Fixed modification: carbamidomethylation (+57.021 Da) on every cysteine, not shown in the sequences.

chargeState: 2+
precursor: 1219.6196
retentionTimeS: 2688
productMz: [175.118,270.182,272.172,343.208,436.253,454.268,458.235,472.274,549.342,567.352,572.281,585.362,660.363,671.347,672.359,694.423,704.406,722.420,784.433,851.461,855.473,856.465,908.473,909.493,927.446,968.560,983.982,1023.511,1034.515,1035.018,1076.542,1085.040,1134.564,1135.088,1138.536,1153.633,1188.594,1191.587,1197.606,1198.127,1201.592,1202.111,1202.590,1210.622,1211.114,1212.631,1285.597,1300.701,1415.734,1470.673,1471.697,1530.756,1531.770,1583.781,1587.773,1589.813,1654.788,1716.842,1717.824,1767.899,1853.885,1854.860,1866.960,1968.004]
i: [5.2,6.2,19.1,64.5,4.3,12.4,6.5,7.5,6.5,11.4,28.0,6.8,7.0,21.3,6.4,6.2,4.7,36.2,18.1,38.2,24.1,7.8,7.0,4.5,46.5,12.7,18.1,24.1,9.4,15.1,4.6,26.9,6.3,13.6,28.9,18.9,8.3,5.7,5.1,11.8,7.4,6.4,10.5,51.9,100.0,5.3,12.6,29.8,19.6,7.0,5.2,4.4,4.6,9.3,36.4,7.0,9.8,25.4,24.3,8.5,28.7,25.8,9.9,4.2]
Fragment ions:
175.118  y1
272.172  y2
343.208  y3
458.235  y4
572.281  y5
671.347  y6
784.433  y7
855.473  y8
968.560  y9
1153.633  y11
1300.701  y12
1415.734  y13
1530.756  y14
1587.773  y15
1716.842  y16
1853.885  y17
927.446  y17²⁺
983.982  y18²⁺
1034.515  y19²⁺
1085.040  y20²⁺
1134.564  y21²⁺
270.182  b3
472.274  b5
585.362  b6
722.420  b7
851.461  b8
908.473  b9
1023.511  b10
1138.536  b11
1285.597  b12
1470.673  b14
1583.781  b15
1654.788  b16
1767.899  b17
1866.960  b18
454.268  b5-H2O
567.352  b6-H2O
704.406  b7-H2O
694.423  a7
1210.622  precursor-H2O²⁺
1211.114  precursor-NH3²⁺
1035.018  y19²⁺ M+1
1531.770  y14 M+1
Hits:
* GLVTTLHEGDDFGQLALVNDAPR (prob. 0.99)
Modified residues: none
Monoisotopic mass: 2437.2238 Da
Precursor mass error: +0.4 ppm
Intensity explained: 83%
Bond coverage: 20 of 22
Neutral mass: 2437.225 Da
Stretches of unproven order: G1-L2, G13-Q14

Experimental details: Sample details: run type: standard. Fragmentation type: HCD. Sample: chemically synthesised peptides.